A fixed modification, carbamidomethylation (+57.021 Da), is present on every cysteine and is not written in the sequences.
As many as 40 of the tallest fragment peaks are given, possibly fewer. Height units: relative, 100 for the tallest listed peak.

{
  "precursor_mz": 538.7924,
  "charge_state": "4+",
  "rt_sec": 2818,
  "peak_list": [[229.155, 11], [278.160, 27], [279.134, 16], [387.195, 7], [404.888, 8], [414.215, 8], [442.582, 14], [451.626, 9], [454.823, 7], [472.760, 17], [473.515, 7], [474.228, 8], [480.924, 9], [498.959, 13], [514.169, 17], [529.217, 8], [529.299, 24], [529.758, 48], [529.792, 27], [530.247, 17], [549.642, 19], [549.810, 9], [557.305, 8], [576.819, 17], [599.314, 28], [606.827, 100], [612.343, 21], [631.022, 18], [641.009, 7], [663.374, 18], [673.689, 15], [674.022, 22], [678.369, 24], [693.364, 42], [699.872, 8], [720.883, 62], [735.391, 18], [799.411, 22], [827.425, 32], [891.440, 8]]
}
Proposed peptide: KGALDGGLDIPHNEKRLVGY
Probability: 0.60
Interpreted peaks: 404.888: y10^3 | 414.215: b9^2 | 442.582: y11^3 | 480.924: y12^3 | 599.314: b7 | 606.827: y10^2 | 663.374: y11^2 | 720.883: y12^2 | 827.425: b9

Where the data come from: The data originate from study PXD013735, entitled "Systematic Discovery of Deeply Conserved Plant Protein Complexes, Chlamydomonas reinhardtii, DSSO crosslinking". The biological source of the sample is Chlamydomonas reinhardtii. Conditions of this sample: run type: fraction series; strain: UTEX 90; material: whole-cell native extract; treatment: DSSO crosslinking (0.5 mM, 1 hour); extract: size exclusion chromatography fraction of native extract; fraction: SEC fraction 6. The digest was prepared with chymotrypsin. Mass spectrometer: Orbitrap Fusion Lumos. Fragmentation method: CID.